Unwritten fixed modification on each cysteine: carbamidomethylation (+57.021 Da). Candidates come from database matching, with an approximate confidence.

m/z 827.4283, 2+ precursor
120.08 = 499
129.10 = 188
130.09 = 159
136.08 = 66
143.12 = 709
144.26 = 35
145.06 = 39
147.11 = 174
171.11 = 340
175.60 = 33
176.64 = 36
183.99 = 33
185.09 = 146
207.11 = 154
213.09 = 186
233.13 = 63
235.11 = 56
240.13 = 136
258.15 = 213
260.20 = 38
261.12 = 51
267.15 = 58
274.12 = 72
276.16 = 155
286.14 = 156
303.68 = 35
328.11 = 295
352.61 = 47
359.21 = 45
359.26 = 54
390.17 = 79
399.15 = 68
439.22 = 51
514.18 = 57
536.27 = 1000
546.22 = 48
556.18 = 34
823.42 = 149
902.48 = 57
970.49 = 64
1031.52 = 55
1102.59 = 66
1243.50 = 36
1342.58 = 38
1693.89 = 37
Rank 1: IGSFFAENETAQVIK
Match probability: 0.99
Modified residues: none
Molecular formula: C75H116N18O24
Backbone bonds with an ion: 8 of 14
Order taken from the database: I1-G2, N8-Q12
Explained peaks:
- immonium F, 120.08
- y1-18, 129.10
- y1-17, 130.09
- a2, 143.12
- int(GS), 145.06
- y1, 147.11
- b2, 171.11
- int(SF-28), 207.11
- int(SF), 235.11
- b3-18, 240.13
- b3, 258.15
- y2, 260.20
- y3, 359.26
- y8, 902.48
- y9, 1031.52
- y10, 1102.59

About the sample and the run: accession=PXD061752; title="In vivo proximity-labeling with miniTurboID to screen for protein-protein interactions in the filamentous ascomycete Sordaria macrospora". The sample is from Sordaria macrospora. Mycelium grown 3 days in BMM, biotin pulse; lysis, Strep-Tactin affinity capture of biotinylated proteins, SDS-PAGE, in-gel trypsin digestion, C18 StageTips; nanoLC C18 on Q Exactive HF, data-dependent top10 HCD; MaxQuant LFQ. Experimental condition: material: mycelium, biotin affinity-enriched proteins; medium: Biomalt maize medium. Proteolysis was carried out with trypsin. Data were collected on Q Exactive HF. Multiply charged fragments may be listed at their singly charged m/z, since the data were charge-deconvoluted.